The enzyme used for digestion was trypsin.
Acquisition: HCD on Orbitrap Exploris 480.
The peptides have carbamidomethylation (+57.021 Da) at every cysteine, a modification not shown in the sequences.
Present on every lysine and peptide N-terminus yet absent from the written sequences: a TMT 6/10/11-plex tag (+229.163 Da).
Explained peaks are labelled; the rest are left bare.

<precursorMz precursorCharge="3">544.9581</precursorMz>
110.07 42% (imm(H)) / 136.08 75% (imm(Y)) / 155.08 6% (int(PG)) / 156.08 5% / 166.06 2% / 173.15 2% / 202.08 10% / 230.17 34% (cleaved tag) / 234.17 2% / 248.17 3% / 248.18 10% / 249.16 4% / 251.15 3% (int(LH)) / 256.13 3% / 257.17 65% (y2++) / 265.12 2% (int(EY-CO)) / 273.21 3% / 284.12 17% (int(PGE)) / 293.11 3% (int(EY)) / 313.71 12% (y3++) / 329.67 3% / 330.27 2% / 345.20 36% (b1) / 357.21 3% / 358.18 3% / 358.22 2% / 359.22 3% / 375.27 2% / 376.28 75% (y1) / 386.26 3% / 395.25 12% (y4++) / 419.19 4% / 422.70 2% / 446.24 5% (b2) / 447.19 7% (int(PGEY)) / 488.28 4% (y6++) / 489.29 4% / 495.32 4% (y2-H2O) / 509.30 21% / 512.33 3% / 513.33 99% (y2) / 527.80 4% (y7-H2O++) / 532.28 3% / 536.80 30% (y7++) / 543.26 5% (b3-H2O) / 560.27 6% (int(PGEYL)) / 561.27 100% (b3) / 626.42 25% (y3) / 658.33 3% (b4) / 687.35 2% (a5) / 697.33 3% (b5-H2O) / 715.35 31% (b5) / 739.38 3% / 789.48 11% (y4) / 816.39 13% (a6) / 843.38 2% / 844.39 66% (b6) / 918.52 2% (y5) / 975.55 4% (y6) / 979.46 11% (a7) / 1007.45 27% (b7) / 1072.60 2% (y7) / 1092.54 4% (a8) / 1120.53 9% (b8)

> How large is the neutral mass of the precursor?
1631.852 Da [(m/z − 1.00728) × 3].

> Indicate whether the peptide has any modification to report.
Yes. Modification list: deamidation on N1.

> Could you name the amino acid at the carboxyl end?
Lysine [K].

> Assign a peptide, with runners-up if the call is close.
{"N[Deamidated]TDPGEYLHK": "secure"}

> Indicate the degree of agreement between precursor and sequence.
The mass error is -2.2 ppm, as the calculated m/z is 544.9593.

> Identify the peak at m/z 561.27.
The m/z 561.27 peak is b3, meaning the first 3 residues (NTD), charge 1+.